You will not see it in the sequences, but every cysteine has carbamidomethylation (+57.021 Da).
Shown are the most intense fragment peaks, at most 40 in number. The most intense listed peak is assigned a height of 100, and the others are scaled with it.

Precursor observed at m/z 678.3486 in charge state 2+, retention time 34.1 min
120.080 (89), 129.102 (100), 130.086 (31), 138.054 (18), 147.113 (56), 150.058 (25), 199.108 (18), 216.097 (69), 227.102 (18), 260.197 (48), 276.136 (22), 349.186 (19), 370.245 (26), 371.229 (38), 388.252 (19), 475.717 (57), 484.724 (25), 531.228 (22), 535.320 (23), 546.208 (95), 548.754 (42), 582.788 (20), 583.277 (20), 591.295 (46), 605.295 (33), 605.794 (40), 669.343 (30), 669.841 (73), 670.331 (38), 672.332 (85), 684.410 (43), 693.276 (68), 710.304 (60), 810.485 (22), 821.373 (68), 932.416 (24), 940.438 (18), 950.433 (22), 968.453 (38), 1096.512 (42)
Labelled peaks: 147.113 is y1 +K, 260.197 is y2 +L, 388.252 is y3 +Q, 535.320 is y4 +F, 810.485 is y6 +FK, 546.208 is b4, 693.276 is b5 +F, 821.373 is b6 +K, 968.453 is b7 +F, 484.724 is b7++, 1096.512 is b8 +Q, 548.754 is b8++, 605.295 is b9++ +L, 129.102 is y1-H2O, 130.086 is y1-NH3, 370.245 is y3-H2O, 371.229 is y3-NH3, 950.433 is b7-H2O, 475.717 is b7-H2O++, 669.343 is parent-H2O++, 669.841 is parent-NH3++, 276.136 is internal-FQ, 120.080 is Imm-F, 605.794 is b9++ isotope
Top candidate: CRNDFKFQLK
ID confidence: 99%
Mods: only the fixed ones | Molecular formula: C60H94N18O16S | Intensity explained: 67% | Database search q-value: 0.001 | Source protein: Multimerin-1 (MMRN1, Q13201) | Protein positions: 599-608 | Species: Homo sapiens | Observed mass: 1354.683 Da | Order taken from the database: C1-D4

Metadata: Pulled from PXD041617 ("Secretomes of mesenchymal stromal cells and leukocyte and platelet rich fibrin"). The sample was prepared from Homo sapiens. Digestion was done with trypsin. Acquisition: HCD on LTQ Orbitrap Elite.